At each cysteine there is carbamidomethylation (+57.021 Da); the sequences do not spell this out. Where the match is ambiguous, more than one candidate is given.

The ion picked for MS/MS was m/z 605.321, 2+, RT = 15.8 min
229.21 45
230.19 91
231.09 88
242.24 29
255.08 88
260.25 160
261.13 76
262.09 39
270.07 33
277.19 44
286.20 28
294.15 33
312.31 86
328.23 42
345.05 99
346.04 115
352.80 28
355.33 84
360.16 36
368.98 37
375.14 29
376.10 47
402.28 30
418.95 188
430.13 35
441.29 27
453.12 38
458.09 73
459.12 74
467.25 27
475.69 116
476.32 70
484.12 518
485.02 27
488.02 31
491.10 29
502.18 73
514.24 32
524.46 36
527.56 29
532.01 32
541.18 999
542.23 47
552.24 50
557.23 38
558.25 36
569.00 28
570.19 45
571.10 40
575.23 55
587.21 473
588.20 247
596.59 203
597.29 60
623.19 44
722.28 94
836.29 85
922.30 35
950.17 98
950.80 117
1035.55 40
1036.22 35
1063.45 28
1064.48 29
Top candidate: RHEEAVNNIK (confidence 99%)
Molecular formula: C50H84N18O17
Calculated monoisotopic mass: 1208.6262 Da
Share of listed intensity explained: 26%
Organism: Bacillus subtilis
Neutral mass: 1208.627 Da
Fragment matches:
- 587.21: y5
- 418.95: b7²⁺
- 260.25: y2
- 475.69: b8²⁺
- 950.17: b8
- 722.28: b6
- 312.31: b5²⁺
- 836.29: b7
- 552.24: b4
- 570.19: y5-NH3
- 623.19: b5
- 277.19: b2-NH3
- 1063.45: b9

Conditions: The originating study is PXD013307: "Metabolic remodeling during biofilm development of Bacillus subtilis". The sample analysed here came from Bacillus subtilis subsp. subtilis NCIB 3610 = ATCC 6051 = DSM 10. Sample details: strain: NCIB 3610; material: pellicle biofilm cells; time: 32 h. The proteins were cleaved with trypsin. The experiment used HCD for fragmentation. Fragment tolerance: 0.5 m/z.